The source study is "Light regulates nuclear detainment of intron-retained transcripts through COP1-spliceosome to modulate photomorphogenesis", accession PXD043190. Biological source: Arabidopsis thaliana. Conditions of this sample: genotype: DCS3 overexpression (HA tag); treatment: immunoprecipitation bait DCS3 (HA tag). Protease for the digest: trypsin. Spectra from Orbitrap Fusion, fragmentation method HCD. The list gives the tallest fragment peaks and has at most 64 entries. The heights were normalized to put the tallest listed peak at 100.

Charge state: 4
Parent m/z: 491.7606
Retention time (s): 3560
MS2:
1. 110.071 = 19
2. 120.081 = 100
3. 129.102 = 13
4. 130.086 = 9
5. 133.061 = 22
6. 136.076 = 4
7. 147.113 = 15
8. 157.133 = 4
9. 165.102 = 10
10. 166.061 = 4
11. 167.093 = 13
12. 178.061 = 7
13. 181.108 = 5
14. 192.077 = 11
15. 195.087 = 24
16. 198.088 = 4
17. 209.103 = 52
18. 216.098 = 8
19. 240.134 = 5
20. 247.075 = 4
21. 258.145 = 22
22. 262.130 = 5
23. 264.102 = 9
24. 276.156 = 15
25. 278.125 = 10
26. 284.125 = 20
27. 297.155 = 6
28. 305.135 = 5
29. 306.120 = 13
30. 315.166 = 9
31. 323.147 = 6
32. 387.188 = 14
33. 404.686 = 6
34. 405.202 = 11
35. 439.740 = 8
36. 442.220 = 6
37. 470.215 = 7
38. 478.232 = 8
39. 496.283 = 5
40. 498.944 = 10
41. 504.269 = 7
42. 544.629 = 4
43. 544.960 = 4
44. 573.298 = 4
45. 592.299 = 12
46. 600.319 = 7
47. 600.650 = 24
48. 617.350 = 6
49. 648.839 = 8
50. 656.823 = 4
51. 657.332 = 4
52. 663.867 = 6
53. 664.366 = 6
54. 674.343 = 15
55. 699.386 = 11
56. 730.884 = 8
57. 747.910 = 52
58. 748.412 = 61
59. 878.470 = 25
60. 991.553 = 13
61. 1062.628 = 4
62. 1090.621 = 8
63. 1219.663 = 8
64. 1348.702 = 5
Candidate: FQGHPAVRPELDLVEEK, probability 99%
Chemical formula: C88H138N24O27 | Intensity explained: 56% | Neutral mass: 1963.013 Da
Peak assignments: 110.071 = immonium H | 120.081 = immonium F | 129.102 = y1-18 | 130.086 = y1-17 | 147.113 = y1 | 167.093 = int GH-28 | 195.087 = int GH | 258.145 = y2-18 | 276.156 = y2 | 323.147 = int QGH | 387.188 = y3-18 | 405.202 = y3 | 442.220 = a4 | 470.215 = b4 | 498.944 = y13^3 | 504.269 = y4 | 544.629 = y14^3 | 544.960 = y14^3 isotope | 600.319 = y5-17 | 617.350 = y5 | 663.867 = y11^2 | 664.366 = y11^2 isotope | 674.343 = b12^2 | 699.386 = y12^2 | 730.884 = b13^2 | 747.910 = y13^2 | 748.412 = y13^2 isotope